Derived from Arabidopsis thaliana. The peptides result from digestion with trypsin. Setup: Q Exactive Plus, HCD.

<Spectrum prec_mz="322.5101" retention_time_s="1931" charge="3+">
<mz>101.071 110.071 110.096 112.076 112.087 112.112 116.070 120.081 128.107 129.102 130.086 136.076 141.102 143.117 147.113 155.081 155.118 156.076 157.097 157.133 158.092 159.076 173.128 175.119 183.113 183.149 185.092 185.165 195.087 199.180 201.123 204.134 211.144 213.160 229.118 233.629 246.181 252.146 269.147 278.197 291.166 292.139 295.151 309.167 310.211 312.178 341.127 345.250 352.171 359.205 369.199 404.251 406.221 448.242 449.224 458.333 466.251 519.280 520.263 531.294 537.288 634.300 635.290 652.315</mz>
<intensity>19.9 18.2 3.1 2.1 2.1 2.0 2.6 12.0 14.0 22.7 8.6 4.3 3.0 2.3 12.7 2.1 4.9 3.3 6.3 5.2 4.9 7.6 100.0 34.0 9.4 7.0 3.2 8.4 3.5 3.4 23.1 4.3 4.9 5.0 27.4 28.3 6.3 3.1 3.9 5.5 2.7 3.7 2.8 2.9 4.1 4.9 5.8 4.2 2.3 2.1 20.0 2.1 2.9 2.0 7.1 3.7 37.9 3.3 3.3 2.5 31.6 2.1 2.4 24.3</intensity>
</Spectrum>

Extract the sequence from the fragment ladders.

From precursor m/z 322.5101 and charge 3+, the neutral mass comes to 964.508 Da.

The y-ion series, read from the C-terminus, with a start of 19.018 (water plus a proton):
y1 175.119: +156.101 = R
y2 312.178: +137.059 = H
y3 369.199: +57.021 = G
y4 466.251: +97.052 = P
y5 537.288: +71.037 = A
y6 652.315: +115.027 = D
Final y -> MH+: 313.20 = unidentified residues

What the steps support is <313.20>DAPGHR; they leave the rest open.

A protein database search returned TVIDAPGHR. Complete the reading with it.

313.20: TVI, 313.200 by calculation
Calculated mass 964.509 Da; observed 964.508 Da.

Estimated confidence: 0.99
Ion assignments: y1 +R at 175.119, y2 +H at 312.178, y3 +G at 369.199, y4 +P at 466.251, y4(2+) at 233.629, y5 +A at 537.288, y5(2+) at 269.147, y6 +D at 652.315, b2 +TV at 201.123, y1-NH3 at 158.092, y2-NH3 at 295.151, y3-NH3 at 352.171, y4-H2O at 448.242, y4-NH3 at 449.224, y5-NH3 at 520.263, y6-H2O at 634.300, y6-NH3 at 635.290, b2-H2O at 183.113, a2 at 173.128, PG internal at 155.081, VI-CO internal at 185.165, GH internal at 195.087, VI internal at 213.160, ID internal at 229.118, PGH internal at 292.139, imm(H) at 110.071, imm(R-NH3) at 112.087